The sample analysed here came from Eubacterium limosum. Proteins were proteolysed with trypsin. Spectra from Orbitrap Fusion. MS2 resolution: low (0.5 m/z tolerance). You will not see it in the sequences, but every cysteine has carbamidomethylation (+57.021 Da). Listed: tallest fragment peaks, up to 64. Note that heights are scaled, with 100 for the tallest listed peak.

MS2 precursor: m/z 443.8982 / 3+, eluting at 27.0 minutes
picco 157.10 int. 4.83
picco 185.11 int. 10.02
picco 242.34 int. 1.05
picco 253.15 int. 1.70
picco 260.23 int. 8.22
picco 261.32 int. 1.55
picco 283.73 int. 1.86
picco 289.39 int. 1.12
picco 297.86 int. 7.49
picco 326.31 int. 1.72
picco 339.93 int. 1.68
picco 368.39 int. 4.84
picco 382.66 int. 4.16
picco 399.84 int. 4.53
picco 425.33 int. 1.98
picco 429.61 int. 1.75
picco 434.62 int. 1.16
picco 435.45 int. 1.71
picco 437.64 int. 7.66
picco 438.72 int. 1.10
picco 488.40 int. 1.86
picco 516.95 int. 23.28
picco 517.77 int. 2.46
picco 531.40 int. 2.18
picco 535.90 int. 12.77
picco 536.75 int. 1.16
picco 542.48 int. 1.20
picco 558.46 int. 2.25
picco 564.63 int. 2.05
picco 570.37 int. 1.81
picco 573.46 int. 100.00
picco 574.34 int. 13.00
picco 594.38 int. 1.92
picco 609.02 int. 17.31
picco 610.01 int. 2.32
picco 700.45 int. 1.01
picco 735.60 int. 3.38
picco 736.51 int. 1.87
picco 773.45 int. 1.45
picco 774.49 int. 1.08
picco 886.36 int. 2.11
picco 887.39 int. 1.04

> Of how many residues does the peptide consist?
Number of residues: 13.

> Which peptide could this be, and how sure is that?
LAIGSDHGGFDLK (99%)

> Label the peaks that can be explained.
y11++ (573.46) | y10++ (516.95) | y12++ (609.02) | b11++ (535.90) | b2+ (185.11) | y2+ (260.23) | a2+ (157.10) | y11+++ (382.66)

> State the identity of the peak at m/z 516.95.
The ion observed at m/z 516.95 is y10++. It represents the last 10 residues (GSDHGGFDLK), charge 2+.

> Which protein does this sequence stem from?
Ribose 5-phosphate isomerase B (rpiB, A0ABT5UTM5), residues 3 to 15 (not unique: other genes encoding it, 1).